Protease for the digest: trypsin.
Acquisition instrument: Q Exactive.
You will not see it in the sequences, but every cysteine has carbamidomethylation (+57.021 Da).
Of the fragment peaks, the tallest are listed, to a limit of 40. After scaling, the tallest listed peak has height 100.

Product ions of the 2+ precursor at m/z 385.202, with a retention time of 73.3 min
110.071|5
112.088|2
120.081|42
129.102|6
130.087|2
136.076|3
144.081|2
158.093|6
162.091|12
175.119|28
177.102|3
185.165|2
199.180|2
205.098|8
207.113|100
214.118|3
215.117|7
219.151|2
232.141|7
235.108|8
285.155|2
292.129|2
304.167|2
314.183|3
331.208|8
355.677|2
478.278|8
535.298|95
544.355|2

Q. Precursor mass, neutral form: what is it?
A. 768.389 Da. Working: subtract the proton mass 1.00728 from the m/z, then multiply by 2.

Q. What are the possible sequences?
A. SFGFVGR
Match confidence: 98%

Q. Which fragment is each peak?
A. y_1 175.12, y_2 232.14, y_3 331.21, y_4 478.28, y_5 535.30, b_2 235.11, b_3 292.13, y_1-NH3 158.09, y_3-NH3 314.18, a_2 207.11, internal FG-CO 177.10, internal FG 205.10, internal GFV 304.17, imm(R-NH3) 112.09, imm(F) 120.08

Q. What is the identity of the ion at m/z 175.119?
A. m/z 175.119 is labelled y_1, which refers to the last residue (R), charge 1+.

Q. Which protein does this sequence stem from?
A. Agenet domain-containing protein (SHCRBa_102_M12_R_320, A0A059PZ54, Saccharum hybrid), residues 624 to 630.

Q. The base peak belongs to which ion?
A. m/z 207.113 is assigned as a_2, that is, the first 2 residues (SF), charge 1+, minus CO.